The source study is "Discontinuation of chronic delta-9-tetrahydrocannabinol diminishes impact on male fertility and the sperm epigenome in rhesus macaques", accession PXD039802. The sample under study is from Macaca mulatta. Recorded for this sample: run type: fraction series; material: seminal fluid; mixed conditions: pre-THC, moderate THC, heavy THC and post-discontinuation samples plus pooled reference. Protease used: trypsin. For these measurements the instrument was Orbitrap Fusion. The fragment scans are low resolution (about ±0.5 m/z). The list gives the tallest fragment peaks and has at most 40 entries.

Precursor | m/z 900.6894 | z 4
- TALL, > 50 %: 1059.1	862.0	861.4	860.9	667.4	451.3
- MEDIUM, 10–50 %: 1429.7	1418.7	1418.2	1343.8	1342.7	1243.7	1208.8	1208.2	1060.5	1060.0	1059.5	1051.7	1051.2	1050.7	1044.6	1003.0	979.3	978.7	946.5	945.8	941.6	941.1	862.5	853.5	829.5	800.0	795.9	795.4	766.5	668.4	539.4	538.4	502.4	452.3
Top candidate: (tmtpro)-SHC(cam)LAEVEN(deam)DEMPADLPSLAADYVESK(tmtpro)
Confidence: toss-up
What each peak is: y1 (451.3); y2 (538.4); y3 (667.4); y4 (766.5); y6 (1044.6); b11^2 (795.4); b12^2 (860.9); b16^2 (1059.1); y1 M+1 (452.3); y2 M+1 (539.4); y3 M+1 (668.4)